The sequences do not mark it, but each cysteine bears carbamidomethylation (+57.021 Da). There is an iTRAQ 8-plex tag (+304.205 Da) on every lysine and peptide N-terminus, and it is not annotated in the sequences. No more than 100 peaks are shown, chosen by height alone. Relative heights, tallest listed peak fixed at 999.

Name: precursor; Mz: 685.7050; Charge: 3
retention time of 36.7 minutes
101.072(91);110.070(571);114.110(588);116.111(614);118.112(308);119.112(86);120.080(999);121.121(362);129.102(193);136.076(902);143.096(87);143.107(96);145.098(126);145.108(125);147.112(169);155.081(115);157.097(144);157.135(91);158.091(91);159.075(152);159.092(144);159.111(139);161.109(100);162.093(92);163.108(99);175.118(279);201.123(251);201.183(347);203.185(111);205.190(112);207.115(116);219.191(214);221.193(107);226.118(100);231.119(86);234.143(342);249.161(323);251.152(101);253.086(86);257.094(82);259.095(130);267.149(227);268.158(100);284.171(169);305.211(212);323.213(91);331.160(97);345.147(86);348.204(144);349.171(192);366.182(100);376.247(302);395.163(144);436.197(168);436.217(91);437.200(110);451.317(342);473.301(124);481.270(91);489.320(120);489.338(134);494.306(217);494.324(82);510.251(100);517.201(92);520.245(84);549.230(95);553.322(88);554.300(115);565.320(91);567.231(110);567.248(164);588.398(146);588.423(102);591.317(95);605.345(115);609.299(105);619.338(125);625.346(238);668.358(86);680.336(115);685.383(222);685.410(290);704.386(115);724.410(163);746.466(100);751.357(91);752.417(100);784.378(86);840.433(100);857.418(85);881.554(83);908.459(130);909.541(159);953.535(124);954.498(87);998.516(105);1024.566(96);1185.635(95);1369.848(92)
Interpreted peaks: 136.076 imm(Y), 116.111 reporter ion, 114.110 reporter ion, 110.070 imm(H), 121.121 reporter ion, 118.112 reporter ion, 376.247 b1, 175.118 y1, 625.346 y5, 305.211 whole tag, 724.410 y6, 909.541 b6, 588.398 b3, 489.338 b2, 554.300 y4, 840.433 y14++, 746.466 b5, 1185.635 b8-H2O, 101.072 imm(Q), 158.091 y1-NH3, 119.112 reporter ion
ID: ALVTGYFM(ox)QVAHLER
Probability correct: 99%
Chemical formula: C86[13C]7H147N24[15N]O25S | Share of listed intensity explained: 33% | Cleavages seen: 9 of 14 | Source protein: RNA helicase (DHX15, A0ABI7YXM1) | Position in protein: 784-798 | Organism: Felis catus | Measured neutral mass: 2054.093 Da | Residues whose order the peaks leave open: T4-G5, F7-Q9, H12-E14

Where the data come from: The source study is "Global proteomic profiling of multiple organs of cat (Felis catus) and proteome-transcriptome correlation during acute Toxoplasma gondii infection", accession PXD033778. Sample source (organism): Felis catus. Conditions of this sample: time: 7 days post-infection. The digesting enzyme was trypsin. The spectra were recorded on TripleTOF 5600.